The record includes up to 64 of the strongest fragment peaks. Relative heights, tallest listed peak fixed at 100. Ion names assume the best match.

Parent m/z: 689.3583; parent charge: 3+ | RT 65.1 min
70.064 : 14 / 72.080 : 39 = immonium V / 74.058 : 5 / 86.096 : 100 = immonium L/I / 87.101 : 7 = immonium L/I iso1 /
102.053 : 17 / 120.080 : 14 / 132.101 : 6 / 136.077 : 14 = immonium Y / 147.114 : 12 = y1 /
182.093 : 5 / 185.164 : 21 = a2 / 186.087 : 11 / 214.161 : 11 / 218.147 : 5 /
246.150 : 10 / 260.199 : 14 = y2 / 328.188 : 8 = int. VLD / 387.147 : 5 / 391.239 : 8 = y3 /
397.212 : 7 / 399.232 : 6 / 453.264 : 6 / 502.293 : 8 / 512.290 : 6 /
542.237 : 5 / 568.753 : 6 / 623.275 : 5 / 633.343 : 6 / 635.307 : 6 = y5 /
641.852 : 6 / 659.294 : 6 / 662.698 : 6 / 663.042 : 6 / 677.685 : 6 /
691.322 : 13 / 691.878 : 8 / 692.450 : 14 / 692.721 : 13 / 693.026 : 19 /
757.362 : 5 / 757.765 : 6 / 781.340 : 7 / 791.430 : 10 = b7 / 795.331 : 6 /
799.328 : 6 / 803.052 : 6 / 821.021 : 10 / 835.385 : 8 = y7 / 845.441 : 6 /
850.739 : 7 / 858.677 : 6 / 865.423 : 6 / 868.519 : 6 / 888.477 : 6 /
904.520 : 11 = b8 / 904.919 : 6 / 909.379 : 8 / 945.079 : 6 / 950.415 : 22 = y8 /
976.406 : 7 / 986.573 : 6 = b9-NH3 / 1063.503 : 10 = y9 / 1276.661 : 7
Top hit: VLSTVQYLVLDEADEMLK
Est. probability: 0.99
Precursor error: -5.9 ppm
Explained intensity: 44%
Bonds covered: 9 of 17
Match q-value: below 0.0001
Source protein: ATP-dependent RNA helicase DeaD (deaD, Q88LR1)
Precursor neutral mass: 2065.053 Da
Order not shown by the fragments: V1-Y7, E12-A13, D14-E15

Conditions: Taxon: Pseudomonas putida KT2440. Cleaved with trypsin. Source instrument: 6550 iFunnel Q-TOF LC/MS.